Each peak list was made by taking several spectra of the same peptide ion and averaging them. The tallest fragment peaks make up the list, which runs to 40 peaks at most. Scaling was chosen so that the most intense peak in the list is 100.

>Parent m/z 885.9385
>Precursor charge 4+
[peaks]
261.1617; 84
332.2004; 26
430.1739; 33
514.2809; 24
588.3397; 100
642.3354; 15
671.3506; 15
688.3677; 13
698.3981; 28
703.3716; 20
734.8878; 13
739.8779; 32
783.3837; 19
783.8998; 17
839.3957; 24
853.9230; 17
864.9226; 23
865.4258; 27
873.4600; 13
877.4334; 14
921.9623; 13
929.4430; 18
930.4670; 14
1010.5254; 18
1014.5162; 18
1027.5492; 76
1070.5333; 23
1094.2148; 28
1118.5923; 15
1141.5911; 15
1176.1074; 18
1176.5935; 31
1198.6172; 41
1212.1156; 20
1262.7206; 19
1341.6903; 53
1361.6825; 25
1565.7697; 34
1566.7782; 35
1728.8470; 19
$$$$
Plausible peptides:
#1 FIASYGTSYKAPN(+0.98)LGQLYGFYGNPNLDPEKSK (very likely, 90%)
Mods: deamidation on N13
Molecular formula: C164H238N38O50
Matched intensity: 63%
Taxon: Escherichia coli
Order taken from the database: F1-I2, S4-K10, P12-N13, L14-L17, G19-F20, P24-L26, P28-K32
Fragment annotation: b2 = 261.16 | b3 = 332.20 | y9^2 = 514.28 | y5 = 588.34 | y6 = 703.37 | y14^2 = 783.38 | y15^2 = 864.92 | y15^2 M+1 = 865.43 | y9-17 = 1010.53 | y9 = 1027.55 | y19^2 = 1070.53 | y30^3 = 1094.21 | y10 = 1141.59 | y21^2 = 1176.59 | y11 = 1198.62 | y22^2 = 1212.12 | y12 = 1361.68 | y14 = 1565.77 | y14 M+1 = 1566.78 | y15 = 1728.85

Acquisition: Organism: Escherichia coli. Fragmentation used: HCD.